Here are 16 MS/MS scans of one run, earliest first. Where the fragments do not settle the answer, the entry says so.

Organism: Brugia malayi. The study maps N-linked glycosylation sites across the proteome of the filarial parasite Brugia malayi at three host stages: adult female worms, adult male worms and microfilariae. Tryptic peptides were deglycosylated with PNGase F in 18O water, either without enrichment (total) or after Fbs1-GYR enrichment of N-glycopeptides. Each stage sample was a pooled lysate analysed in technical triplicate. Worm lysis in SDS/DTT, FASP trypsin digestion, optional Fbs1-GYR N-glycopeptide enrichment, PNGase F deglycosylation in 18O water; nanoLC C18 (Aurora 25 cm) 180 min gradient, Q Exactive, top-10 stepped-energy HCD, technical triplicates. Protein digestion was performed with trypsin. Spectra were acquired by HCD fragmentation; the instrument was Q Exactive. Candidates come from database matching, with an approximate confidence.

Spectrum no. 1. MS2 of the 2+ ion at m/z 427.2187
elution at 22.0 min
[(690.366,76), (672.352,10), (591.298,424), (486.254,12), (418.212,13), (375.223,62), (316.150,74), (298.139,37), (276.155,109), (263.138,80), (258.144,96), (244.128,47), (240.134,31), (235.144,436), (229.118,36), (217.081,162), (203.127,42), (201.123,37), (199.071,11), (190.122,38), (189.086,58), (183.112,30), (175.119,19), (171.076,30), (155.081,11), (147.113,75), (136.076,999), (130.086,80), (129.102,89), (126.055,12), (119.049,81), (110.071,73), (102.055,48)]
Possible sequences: {"YVSEVEK": "high, 85%"}
Ion assignments:
[(690.366,76) <y6+>, (672.352,10) <y6-H2O+>, (591.298,424) <y5+>, (486.254,12) <y4-H2O+>, (418.212,13) <precursor-H2O++>, (375.223,62) <y3+>, (316.150,74) <int(VSE)>, (298.139,37) <int(VSE-H2O)>, (276.155,109) <y2+>, (263.138,80) <b2+>, (258.144,96) <y2-H2O+>, (244.128,47) <n/a>, (240.134,31) <n/a>, (235.144,436) <a2+>, (229.118,36) <int(EV)>, (217.081,162) <int(SE)>, (203.127,42) <n/a>, (201.123,37) <int(EV-CO)>, (199.071,11) <int(SE-H2O)>, (190.122,38) <n/a>, (189.086,58) <int(SE-CO)>, (183.112,30) <n/a>, (175.119,19) <n/a>, (171.076,30) <n/a>, (155.081,11) <n/a>, (147.113,75) <y1+>, (136.076,999) <Y immonium>, (130.086,80) <y1-NH3+>, (129.102,89) <y1-H2O+>, (126.055,12) <n/a>, (119.049,81) <n/a>, (110.071,73) <n/a>, (102.055,48) <E immonium>]

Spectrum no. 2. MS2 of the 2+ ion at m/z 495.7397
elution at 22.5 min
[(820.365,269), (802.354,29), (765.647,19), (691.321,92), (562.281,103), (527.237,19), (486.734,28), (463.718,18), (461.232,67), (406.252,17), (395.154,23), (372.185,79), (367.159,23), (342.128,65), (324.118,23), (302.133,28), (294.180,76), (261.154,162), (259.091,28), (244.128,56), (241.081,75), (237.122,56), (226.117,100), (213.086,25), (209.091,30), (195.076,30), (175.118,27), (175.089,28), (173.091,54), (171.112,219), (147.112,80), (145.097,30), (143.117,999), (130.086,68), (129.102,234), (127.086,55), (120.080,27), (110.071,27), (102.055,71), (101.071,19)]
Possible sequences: {"GIEETAENK": "high, 95%"}
Ion assignments:
[(820.365,269) <y7+>, (802.354,29) <y7-H2O+>, (765.647,19) <n/a>, (691.321,92) <y6+>, (562.281,103) <y5+>, (527.237,19) <n/a>, (486.734,28) <precursor-H2O++>, (463.718,18) <n/a>, (461.232,67) <y4+>, (406.252,17) <n/a>, (395.154,23) <n/a>, (372.185,79) <y3-H2O+>, (367.159,23) <n/a>, (342.128,65) <n/a>, (324.118,23) <n/a>, (302.133,28) <int(ETA)>, (294.180,76) <n/a>, (261.154,162) <y2+>, (259.091,28) <int(EE)>, (244.128,56) <y2-NH3+>, (241.081,75) <int(EE-H2O)>, (237.122,56) <n/a>, (226.117,100) <n/a>, (213.086,25) <n/a>, (209.091,30) <n/a>, (195.076,30) <n/a>, (175.118,27) <n/a>, (175.089,28) <n/a>, (173.091,54) <int(TA)>, (171.112,219) <b2+>, (147.112,80) <y1+>, (145.097,30) <int(TA-CO)>, (143.117,999) <a2+>, (130.086,68) <y1-NH3+>, (129.102,234) <y1-H2O+>, (127.086,55) <n/a>, (120.080,27) <n/a>, (110.071,27) <n/a>, (102.055,71) <E immonium>, (101.071,19) <n/a>]

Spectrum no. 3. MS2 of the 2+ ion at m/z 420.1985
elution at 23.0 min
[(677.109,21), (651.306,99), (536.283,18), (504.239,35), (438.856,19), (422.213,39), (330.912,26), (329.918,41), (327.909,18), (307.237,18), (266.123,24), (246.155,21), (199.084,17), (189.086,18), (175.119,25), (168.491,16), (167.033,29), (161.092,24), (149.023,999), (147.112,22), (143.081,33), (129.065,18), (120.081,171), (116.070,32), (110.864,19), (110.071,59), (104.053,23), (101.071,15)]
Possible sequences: {"STFEEAR": "low, 50%"}
Ion assignments:
[(677.109,21) <n/a>, (651.306,99) <y5+>, (536.283,18) <n/a>, (504.239,35) <y4+>, (438.856,19) <n/a>, (422.213,39) <n/a>, (330.912,26) <n/a>, (329.918,41) <n/a>, (327.909,18) <n/a>, (307.237,18) <n/a>, (266.123,24) <n/a>, (246.155,21) <y2+>, (199.084,17) <n/a>, (189.086,18) <b2+>, (175.119,25) <y1+>, (168.491,16) <n/a>, (167.033,29) <n/a>, (161.092,24) <a2+>, (149.023,999) <n/a>, (147.112,22) <n/a>, (143.081,33) <n/a>, (129.065,18) <n/a>, (120.081,171) <F immonium>, (116.070,32) <n/a>, (110.864,19) <n/a>, (110.071,59) <n/a>, (104.053,23) <n/a>, (101.071,15) <n/a>]

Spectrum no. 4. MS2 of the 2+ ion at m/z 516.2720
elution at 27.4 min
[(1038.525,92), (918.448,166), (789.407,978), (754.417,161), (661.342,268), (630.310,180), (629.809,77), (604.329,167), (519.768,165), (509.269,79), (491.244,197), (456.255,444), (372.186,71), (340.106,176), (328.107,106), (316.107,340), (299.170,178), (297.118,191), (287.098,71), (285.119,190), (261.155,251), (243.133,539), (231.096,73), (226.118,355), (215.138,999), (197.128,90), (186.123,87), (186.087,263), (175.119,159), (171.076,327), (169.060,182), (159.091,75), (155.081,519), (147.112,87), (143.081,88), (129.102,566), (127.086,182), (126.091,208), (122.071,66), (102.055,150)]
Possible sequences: {"LEGQLTENK": "high, 95%"}
Ion assignments:
[(1038.525,92) <n/a>, (918.448,166) <y8+>, (789.407,978) <y7+>, (754.417,161) <n/a>, (661.342,268) <n/a>, (630.310,180) <n/a>, (629.809,77) <n/a>, (604.329,167) <y5+>, (519.768,165) <n/a>, (509.269,79) <n/a>, (491.244,197) <y4+>, (456.255,444) <n/a>, (372.186,71) <y3-H2O+>, (340.106,176) <n/a>, (328.107,106) <n/a>, (316.107,340) <n/a>, (299.170,178) <int(GQL)>, (297.118,191) <n/a>, (287.098,71) <n/a>, (285.119,190) <n/a>, (261.155,251) <y2+>, (243.133,539) <b2+>, (231.096,73) <n/a>, (226.118,355) <n/a>, (215.138,999) <a2+>, (197.128,90) <n/a>, (186.123,87) <n/a>, (186.087,263) <n/a>, (175.119,159) <n/a>, (171.076,327) <n/a>, (169.060,182) <n/a>, (159.091,75) <n/a>, (155.081,519) <n/a>, (147.112,87) <y1+>, (143.081,88) <n/a>, (129.102,566) <y1-H2O+>, (127.086,182) <n/a>, (126.091,208) <n/a>, (122.071,66) <n/a>, (102.055,150) <E immonium>]

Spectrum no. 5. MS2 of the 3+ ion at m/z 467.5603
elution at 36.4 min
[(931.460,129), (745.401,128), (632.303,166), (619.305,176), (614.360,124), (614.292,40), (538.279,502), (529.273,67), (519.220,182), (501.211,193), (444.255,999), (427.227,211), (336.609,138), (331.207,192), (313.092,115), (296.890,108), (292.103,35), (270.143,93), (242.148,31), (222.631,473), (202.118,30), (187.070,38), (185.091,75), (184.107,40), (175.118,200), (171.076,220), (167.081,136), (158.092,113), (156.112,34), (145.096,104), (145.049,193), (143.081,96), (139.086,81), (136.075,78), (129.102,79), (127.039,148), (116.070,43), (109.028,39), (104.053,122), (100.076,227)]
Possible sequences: no reliable match

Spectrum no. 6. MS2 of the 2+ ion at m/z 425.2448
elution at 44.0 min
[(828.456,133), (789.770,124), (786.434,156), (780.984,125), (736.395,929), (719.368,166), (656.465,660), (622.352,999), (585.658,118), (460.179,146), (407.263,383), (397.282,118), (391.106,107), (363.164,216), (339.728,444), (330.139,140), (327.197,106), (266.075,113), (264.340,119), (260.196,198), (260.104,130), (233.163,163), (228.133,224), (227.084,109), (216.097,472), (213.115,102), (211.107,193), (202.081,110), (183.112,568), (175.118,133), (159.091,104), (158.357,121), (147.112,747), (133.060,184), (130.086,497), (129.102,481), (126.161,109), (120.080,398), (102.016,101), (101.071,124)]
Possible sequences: {"LNSQFIK": "high, 90%"}
Ion assignments:
[(828.456,133) <n/a>, (789.770,124) <n/a>, (786.434,156) <n/a>, (780.984,125) <n/a>, (736.395,929) <y6+>, (719.368,166) <y6-NH3+>, (656.465,660) <n/a>, (622.352,999) <y5+>, (585.658,118) <n/a>, (460.179,146) <n/a>, (407.263,383) <y3+>, (397.282,118) <n/a>, (391.106,107) <n/a>, (363.164,216) <int(SQF)>, (339.728,444) <n/a>, (330.139,140) <int(NSQ)>, (327.197,106) <n/a>, (266.075,113) <n/a>, (264.340,119) <n/a>, (260.196,198) <y2+>, (260.104,130) <n/a>, (233.163,163) <n/a>, (228.133,224) <b2+>, (227.084,109) <n/a>, (216.097,472) <int(SQ)>, (213.115,102) <n/a>, (211.107,193) <b2-NH3+>, (202.081,110) <int(NS)>, (183.112,568) <n/a>, (175.118,133) <n/a>, (159.091,104) <n/a>, (158.357,121) <n/a>, (147.112,747) <y1+>, (133.060,184) <n/a>, (130.086,497) <y1-NH3+>, (129.102,481) <y1-H2O+>, (126.161,109) <n/a>, (120.080,398) <F immonium>, (102.016,101) <n/a>, (101.071,124) <Q immonium>]

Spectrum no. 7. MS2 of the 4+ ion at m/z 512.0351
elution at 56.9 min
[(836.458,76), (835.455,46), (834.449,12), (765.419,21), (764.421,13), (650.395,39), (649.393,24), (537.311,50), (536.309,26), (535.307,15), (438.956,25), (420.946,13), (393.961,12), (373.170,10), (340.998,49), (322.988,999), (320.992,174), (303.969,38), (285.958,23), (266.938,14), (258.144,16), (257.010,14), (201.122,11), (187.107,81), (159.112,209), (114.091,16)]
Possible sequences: none found

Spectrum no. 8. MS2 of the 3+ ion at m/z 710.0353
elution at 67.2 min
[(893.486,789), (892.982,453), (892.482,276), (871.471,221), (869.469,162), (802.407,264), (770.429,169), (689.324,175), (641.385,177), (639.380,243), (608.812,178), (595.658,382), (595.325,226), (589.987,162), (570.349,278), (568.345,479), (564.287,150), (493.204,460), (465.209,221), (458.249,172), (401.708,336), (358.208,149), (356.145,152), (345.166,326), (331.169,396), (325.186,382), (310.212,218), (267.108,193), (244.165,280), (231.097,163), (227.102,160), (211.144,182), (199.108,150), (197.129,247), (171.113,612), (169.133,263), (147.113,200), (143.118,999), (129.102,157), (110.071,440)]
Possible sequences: no peptide assigned

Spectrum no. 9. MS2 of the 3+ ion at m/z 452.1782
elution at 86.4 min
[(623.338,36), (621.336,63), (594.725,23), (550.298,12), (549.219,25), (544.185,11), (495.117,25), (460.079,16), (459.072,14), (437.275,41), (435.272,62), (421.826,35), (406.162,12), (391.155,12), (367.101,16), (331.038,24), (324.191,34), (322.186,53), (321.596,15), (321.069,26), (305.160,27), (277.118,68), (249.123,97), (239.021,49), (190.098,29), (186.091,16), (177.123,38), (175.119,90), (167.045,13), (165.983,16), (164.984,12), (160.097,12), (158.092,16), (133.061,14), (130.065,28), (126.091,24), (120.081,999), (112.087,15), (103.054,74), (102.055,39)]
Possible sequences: no reliable match

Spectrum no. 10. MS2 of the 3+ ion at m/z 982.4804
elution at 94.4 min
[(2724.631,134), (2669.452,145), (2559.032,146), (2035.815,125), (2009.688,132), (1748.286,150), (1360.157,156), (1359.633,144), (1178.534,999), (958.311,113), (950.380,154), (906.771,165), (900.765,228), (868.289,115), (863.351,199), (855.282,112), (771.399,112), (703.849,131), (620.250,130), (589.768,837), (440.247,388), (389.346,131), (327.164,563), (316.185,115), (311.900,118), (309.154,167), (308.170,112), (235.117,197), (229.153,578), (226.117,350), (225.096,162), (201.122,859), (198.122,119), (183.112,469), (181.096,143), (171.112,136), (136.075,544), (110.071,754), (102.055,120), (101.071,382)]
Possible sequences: no reliable match

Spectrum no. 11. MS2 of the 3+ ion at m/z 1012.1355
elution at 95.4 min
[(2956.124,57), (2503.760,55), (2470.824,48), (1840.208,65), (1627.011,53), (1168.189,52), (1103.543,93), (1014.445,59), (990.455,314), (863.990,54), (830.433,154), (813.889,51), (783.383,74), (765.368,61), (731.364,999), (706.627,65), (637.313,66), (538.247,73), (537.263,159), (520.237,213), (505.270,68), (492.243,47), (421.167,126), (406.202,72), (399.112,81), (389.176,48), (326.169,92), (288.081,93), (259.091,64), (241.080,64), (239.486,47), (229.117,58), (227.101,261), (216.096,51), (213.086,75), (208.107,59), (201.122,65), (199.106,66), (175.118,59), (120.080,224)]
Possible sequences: unidentified

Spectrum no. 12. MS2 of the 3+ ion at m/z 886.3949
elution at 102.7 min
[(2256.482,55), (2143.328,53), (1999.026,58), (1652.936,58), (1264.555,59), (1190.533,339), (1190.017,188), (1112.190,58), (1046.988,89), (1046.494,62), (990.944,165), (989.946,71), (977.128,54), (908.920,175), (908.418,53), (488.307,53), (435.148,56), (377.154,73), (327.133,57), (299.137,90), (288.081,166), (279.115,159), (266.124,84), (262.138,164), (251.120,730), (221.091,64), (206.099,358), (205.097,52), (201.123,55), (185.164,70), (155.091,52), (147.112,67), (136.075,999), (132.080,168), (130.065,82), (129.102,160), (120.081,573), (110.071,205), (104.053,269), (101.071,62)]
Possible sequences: {"MFGDDLYYYGYQMEQHQLIDK": "high, 90%"}
Ion assignments:
[(2256.482,55) <n/a>, (2143.328,53) <n/a>, (1999.026,58) <n/a>, (1652.936,58) <n/a>, (1264.555,59) <n/a>, (1190.533,339) <n/a>, (1190.017,188) <y19++>, (1112.190,58) <n/a>, (1046.988,89) <y16++ M+1>, (1046.494,62) <y16++>, (990.944,165) <n/a>, (989.946,71) <y15++>, (977.128,54) <n/a>, (908.920,175) <n/a>, (908.418,53) <y14++>, (488.307,53) <y4+>, (435.148,56) <int(FGDD)>, (377.154,73) <n/a>, (327.133,57) <int(YY)>, (299.137,90) <int(YY-CO)>, (288.081,166) <int(GDD)>, (279.115,159) <b2+>, (266.124,84) <int(QH)>, (262.138,164) <y2+>, (251.120,730) <a2+>, (221.091,64) <int(YG)>, (206.099,358) <n/a>, (205.097,52) <int(FG)>, (201.123,55) <n/a>, (185.164,70) <n/a>, (155.091,52) <n/a>, (147.112,67) <y1+>, (136.075,999) <Y immonium>, (132.080,168) <n/a>, (130.065,82) <n/a>, (129.102,160) <y1-H2O+>, (120.081,573) <F immonium>, (110.071,205) <H immonium>, (104.053,269) <M immonium>, (101.071,62) <Q immonium>]

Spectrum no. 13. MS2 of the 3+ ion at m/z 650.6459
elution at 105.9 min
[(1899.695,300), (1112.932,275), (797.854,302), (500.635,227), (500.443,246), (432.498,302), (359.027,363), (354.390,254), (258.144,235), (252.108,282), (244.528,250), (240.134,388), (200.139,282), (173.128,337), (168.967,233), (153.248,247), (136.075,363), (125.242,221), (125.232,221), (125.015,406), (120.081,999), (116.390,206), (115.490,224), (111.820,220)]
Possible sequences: unknown

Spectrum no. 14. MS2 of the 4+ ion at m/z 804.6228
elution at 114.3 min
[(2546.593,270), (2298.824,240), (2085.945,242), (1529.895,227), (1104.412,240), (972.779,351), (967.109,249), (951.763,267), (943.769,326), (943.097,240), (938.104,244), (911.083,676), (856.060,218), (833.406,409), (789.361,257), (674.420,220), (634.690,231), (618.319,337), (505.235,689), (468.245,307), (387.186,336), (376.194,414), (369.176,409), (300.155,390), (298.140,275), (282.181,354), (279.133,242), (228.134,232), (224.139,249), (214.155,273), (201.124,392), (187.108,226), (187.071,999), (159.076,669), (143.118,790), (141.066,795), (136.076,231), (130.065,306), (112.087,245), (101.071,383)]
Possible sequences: unknown

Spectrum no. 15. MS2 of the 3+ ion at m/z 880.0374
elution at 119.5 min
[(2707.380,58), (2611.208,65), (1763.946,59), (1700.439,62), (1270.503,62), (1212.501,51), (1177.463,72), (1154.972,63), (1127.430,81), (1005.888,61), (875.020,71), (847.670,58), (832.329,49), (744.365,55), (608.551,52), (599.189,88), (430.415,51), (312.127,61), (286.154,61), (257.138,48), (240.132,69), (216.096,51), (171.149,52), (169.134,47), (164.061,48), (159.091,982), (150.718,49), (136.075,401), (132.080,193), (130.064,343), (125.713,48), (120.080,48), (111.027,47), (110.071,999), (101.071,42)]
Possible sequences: unidentified

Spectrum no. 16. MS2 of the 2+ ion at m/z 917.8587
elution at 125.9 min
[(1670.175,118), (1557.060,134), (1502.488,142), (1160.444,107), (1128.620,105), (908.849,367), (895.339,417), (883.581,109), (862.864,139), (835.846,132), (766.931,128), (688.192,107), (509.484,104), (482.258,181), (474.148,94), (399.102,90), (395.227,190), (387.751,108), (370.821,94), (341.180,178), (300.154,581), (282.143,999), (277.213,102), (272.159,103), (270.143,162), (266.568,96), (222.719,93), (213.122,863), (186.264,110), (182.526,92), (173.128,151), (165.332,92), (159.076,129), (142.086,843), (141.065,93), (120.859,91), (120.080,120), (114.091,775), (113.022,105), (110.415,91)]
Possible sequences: not identified